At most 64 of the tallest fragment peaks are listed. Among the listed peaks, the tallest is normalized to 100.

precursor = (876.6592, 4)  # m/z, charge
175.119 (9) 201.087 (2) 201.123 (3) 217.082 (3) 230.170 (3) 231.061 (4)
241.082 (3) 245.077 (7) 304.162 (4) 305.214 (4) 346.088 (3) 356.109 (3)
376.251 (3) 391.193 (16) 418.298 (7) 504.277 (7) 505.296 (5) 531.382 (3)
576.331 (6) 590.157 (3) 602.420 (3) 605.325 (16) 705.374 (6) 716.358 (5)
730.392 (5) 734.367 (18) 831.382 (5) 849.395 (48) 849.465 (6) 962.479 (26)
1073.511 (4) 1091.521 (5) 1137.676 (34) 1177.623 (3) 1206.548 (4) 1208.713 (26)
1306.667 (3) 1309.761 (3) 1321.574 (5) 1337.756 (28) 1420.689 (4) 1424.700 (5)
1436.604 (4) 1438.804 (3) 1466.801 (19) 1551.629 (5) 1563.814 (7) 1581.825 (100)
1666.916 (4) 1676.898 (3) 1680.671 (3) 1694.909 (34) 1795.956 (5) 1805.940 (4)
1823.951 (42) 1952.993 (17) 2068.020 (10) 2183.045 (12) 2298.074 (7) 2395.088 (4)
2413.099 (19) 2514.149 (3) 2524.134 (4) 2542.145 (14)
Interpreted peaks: 175.119 is y(1); 304.162 is y(2); 391.193 is y(3); 504.277 is y(4); 605.325 is y(5); 734.367 is y(6); 849.395 is y(7); 962.479 is y(8); 1091.521 is y(9); 1206.548 is y(10); 1321.574 is y(11); 1436.604 is y(12); 1551.629 is y(13); 1680.671 is y(14); 376.251 is b(1); 505.296 is b(2); 576.331 is b(3); 705.374 is b(4); 1137.676 is b(5); 1208.713 is b(6); 1337.756 is b(7); 1466.801 is b(8); 1581.825 is b(9); 1694.909 is b(10); 1823.951 is b(11); 1952.993 is b(12); 2068.020 is b(13); 2183.045 is b(14); 2298.074 is b(15); 2413.099 is b(16); 2542.145 is b(17); 716.358 is y(6)-H2O; 831.382 is y(7)-H2O; 1073.511 is y(9)-H2O; 1563.814 is b(9)-H2O; 1676.898 is b(10)-H2O; 1805.940 is b(11)-H2O; 2395.088 is b(16)-H2O; 2524.134 is b(17)-H2O; 1309.761 is a(7); 1438.804 is a(8); 1666.916 is a(10); 1795.956 is a(11); 2514.149 is a(17); 201.087 is internal EA; 201.123 is internal LS; 217.082 is internal SE; 231.061 is internal DD; 245.077 is internal ED; 346.088 is internal DDD; 305.214 is whole tag
Candidate: (+304.21)-AEAEK(+304.21)AEEDLEEDDDDELDETLSER
Match confidence: firm
Close rivals: none found
Modified residues: a TMTpro tag on the N-terminus and a TMTpro tag on K5 | Formula: C131[13C]14H229N31[15N]4O64 | Precursor mass error: -0.4 ppm | Explained intensity: 93% | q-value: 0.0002 | Neutral mass: 3502.608 Da | Order not shown by the fragments: none

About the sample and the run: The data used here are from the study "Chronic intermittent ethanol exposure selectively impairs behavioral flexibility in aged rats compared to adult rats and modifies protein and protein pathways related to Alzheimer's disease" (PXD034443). The sample was sourced from Rattus norvegicus. Experimental condition: material: hippocampus; time: aged (70 weeks old at start); tmt mix: ethanol gavage and water gavage rats; fraction: 21. enzyme=trypsin. Measured on Q Exactive HF.